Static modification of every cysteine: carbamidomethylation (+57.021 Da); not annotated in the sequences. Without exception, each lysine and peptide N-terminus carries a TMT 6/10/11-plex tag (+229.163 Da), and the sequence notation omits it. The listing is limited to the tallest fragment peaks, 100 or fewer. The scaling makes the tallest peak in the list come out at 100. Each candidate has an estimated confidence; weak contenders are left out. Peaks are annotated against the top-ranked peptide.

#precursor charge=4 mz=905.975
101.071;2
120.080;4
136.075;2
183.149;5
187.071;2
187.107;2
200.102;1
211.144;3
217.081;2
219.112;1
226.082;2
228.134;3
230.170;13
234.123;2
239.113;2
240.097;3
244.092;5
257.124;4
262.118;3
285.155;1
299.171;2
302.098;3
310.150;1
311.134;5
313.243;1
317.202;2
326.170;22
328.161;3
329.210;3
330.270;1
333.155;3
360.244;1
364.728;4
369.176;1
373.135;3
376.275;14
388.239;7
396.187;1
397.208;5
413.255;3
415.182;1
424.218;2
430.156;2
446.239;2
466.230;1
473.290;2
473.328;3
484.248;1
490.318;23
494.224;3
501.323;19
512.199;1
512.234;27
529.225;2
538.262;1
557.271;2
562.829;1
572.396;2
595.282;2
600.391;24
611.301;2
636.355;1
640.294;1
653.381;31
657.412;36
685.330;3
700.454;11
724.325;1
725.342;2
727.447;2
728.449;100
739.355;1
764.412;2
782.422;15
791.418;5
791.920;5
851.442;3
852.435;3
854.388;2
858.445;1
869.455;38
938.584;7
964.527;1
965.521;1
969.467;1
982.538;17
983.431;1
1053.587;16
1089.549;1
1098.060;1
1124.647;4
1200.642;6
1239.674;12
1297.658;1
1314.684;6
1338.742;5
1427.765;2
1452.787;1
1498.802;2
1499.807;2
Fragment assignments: 376.275: y1, 490.318: y2, 653.381: y3, 782.422: y4, 869.455: y5, 982.538: y6, 1200.642: y8, 1314.684: y9, 1427.765: y10, 1498.802: y11, 317.202: b1, 388.239: b2, 501.323: b3, 600.391: b4, 657.412: b5, 728.449: b6, 938.584: b8, 1124.647: b10, 1239.674: b11, 1338.742: b12, 1452.787: b13, 473.290: y2-NH3, 636.355: y3-NH3, 764.412: y4-H2O, 851.442: y5-H2O, 852.435: y5-NH3, 964.527: y6-H2O, 1297.658: y9-NH3, 360.244: a2, 473.328: a3, 572.396: a4, 700.454: a6, 183.149: internal PL-CO, 187.071: internal DA, 200.102: internal QA, 211.144: internal PL, 217.081: internal SE, 219.112: internal FA, 226.082: internal NE-H2O, 228.134: internal VQ, 234.123: internal NF-CO, 244.092: internal NE, 257.124: internal QQ, 262.118: internal NF, 285.155: internal GVQ, 299.171: internal ALN, 302.098: internal DAD, 326.170: internal PLD, 328.161: internal QQA, 333.155: internal NFA, 373.135: internal NEE, 397.208: internal APLD, 415.182: internal LDAD, 430.156: internal NEEG, 446.239: internal ALNF, 512.234: internal PLDAD, 611.301: internal PLDADV, 101.071: imm Q, 120.080: imm F, 136.075: imm Y, 230.170: tag ion, 1499.807: y11 isotope
Best candidate: SALVGAPLDADVNEEGVQQALNFALSEYNK (prob. 99%)
PTMs: only the fixed ones
Elemental formula: C154[13C]8H256N38[15N]2O53
Share of listed intensity explained: 85%
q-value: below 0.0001
From protein: Cystatin C (CST3, D5MTH1)

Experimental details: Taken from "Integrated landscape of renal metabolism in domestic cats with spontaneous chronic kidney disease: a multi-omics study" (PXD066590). The sample is from Felis catus. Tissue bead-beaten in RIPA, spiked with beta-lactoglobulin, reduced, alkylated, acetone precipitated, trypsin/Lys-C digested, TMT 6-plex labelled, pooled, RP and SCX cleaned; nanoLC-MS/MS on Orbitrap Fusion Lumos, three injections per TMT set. Protein digestion was performed with trypsin. The instrument was Orbitrap Fusion Lumos.